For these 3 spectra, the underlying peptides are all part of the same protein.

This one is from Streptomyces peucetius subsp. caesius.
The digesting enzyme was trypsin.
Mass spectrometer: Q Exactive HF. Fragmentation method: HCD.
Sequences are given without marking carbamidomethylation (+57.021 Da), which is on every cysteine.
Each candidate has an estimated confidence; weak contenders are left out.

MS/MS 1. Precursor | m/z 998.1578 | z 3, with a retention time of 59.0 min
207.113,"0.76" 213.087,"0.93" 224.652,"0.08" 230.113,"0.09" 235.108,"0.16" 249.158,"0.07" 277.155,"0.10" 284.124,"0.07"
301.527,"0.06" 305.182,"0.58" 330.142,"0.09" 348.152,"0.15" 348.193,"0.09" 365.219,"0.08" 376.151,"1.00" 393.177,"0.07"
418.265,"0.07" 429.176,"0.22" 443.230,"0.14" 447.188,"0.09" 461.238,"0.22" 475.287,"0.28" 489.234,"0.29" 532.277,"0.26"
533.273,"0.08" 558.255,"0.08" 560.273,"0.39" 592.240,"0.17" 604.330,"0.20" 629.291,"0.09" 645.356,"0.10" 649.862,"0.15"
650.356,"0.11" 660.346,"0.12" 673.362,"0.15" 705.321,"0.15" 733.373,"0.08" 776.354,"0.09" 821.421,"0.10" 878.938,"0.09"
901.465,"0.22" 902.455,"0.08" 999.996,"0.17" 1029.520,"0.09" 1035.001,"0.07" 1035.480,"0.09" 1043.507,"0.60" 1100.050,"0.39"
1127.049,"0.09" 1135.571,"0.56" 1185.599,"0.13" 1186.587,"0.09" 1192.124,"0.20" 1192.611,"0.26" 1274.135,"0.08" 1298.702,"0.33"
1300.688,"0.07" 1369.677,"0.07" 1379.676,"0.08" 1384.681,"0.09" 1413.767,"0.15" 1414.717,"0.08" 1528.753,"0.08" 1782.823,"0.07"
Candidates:
1) SFPDYLALSNQDIDDLRQPAEEGITGK: 99%
Assignments: 207.113: a2, 213.087: internal PD, 235.108: b2, 249.158: internal YL-CO, 277.155: internal YL, 305.182: y3, 330.142: internal SNQ, 348.193: internal YLA, 376.151: internal PDY, 418.265: y4, 429.176: b4-H2O, 447.188: b4, 475.287: y5, 489.234: internal PDYL, 560.273: internal PDYLA, 592.240: b5-H2O, 604.330: y6, 649.862: y12 2+, 705.321: b6-H2O, 733.373: y7, 776.354: b7-H2O, 821.421: y15 2+, 878.938: y16 2+, 901.465: y9, 999.996: y18 2+, 1029.520: y10, 1035.001: y19-NH3 2+, 1043.507: y19 2+, 1100.050: y20 2+, 1127.049: y21-NH3 2+, 1135.571: y21 2+, 1192.124: y22 2+, 1298.702: y12, 1379.676: y25 2+, 1528.753: y14

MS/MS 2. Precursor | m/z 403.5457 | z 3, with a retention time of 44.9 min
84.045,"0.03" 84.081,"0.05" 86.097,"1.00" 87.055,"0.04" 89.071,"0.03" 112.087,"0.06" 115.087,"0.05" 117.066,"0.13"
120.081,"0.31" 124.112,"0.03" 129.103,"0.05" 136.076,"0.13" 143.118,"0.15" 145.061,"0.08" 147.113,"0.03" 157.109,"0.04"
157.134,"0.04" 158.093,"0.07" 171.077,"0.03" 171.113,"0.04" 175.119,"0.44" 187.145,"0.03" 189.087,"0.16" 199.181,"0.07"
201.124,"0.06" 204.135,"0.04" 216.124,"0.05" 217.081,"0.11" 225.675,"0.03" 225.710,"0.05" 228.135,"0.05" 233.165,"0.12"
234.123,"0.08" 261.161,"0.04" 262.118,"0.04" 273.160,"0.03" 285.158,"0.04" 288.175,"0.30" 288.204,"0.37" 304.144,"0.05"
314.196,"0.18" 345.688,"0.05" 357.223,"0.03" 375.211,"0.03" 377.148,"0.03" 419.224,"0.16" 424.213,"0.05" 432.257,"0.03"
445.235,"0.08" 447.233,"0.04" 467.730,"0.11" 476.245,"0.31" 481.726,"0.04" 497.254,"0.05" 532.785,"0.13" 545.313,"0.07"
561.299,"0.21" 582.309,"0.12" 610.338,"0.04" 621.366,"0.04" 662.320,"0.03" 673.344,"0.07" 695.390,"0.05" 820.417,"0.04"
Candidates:
1) SGLNFDIMRR: 99%
Assignments: 86.097: immonium L/I, 87.055: immonium N, 112.087: immonium R-NH3, 117.066: a2, 120.081: immonium F, 143.118: internal GL-CO, 145.061: b2, 157.109: y1-H2O, 158.093: y1-NH3, 171.113: internal GL, 175.119: y1, 228.135: internal LN, 234.123: internal NF-CO, 262.118: internal NF, 285.158: internal GLN, 288.175: y4 2+, 314.196: y2-NH3, 345.688: y5 2+, 377.148: internal NFD, 419.224: y6 2+, 445.235: y3-NH3, 467.730: y7-NH3 2+, 476.245: y7 2+, 532.785: y8 2+, 561.299: y9 2+, 673.344: y5-NH3, 820.417: y6-NH3

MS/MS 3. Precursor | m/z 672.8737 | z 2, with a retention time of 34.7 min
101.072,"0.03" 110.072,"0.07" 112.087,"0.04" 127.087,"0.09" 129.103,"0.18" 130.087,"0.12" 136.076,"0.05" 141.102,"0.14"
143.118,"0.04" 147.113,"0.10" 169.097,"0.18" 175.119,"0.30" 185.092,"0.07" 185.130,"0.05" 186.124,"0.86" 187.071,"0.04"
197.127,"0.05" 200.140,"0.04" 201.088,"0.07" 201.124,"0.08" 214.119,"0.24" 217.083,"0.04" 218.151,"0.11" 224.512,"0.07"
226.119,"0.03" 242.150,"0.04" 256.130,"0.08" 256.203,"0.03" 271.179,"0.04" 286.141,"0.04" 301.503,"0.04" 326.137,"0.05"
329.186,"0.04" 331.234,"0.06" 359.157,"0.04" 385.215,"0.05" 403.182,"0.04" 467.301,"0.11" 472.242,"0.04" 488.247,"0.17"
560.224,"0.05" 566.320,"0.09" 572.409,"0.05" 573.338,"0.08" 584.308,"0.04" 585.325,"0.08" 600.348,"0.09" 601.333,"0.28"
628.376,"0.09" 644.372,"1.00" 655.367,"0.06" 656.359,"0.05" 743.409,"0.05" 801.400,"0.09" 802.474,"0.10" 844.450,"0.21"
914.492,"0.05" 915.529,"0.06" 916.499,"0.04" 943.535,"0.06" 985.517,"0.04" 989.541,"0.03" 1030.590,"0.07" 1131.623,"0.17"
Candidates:
1) NVTDIDDKIIAK: 99%
Assignments: 129.103: y1-H2O, 130.087: y1-NH3, 147.113: y1, 186.124: a2, 200.140: y2-H2O, 201.124: y2-NH3, 214.119: b2, 218.151: y2, 331.234: y3, 359.157: internal DDK, 472.242: internal IDDK, 566.320: y10 2+, 572.409: y5, 802.474: y7, 1030.590: y9, 1131.623: y10

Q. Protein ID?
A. Cysteine--tRNA ligase (cysS, A0ABY6I7I7).

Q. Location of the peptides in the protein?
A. SGLNFDIMRR (44-53), NVTDIDDKIIAK (67-78), SFPDYLALSNQDIDDLRQPAEEGITGK (148-174).

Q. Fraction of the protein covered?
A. Coverage = 49/465 residues = 11%.